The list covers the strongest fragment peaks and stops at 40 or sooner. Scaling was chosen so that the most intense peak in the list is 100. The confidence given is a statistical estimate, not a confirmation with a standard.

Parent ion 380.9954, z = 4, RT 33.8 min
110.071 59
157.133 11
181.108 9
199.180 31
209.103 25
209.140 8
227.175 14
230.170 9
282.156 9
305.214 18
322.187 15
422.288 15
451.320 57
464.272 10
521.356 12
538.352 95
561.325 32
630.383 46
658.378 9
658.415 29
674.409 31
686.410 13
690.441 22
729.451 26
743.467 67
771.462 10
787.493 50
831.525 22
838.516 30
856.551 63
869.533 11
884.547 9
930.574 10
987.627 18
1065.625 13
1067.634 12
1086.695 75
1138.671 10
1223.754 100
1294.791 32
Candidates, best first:
- LLAHVRPPVSK[TMTpro] (prob. 99%)
Modified residues: a TMTpro tag on K11
Formula: C64[13C]7H122N18[15N]2O16
Calculated mass: 1519.9523 Da
Precursor error: +0.1 ppm
Cleavages seen: 9 of 10
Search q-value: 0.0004
Peak identities: 110.071 -> Imm-H, 181.108 -> internal AH-CO, 199.180 -> a2, 209.103 -> internal AH, 227.175 -> b2, 305.214 -> cleaved tag, 322.187 -> internal LAH, 451.320 -> y1, 464.272 -> internal AHVR, 538.352 -> y2, 690.441 -> b6, 787.493 -> b7, 831.525 -> y5, 856.551 -> a8, 884.547 -> b8, 987.627 -> y6, 1086.695 -> y7, 1223.754 -> y8, 1294.791 -> y9

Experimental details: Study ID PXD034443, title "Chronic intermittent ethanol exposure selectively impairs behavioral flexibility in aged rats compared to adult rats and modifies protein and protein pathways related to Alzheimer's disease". This one is from Rattus norvegicus. Sample details: material: hippocampus; time: young adult (8 weeks old at start); tmt mix: ethanol gavage and water gavage rats; fraction: 16. The proteins underwent trypsin digestion. Mass spectrometer used: Q Exactive HF.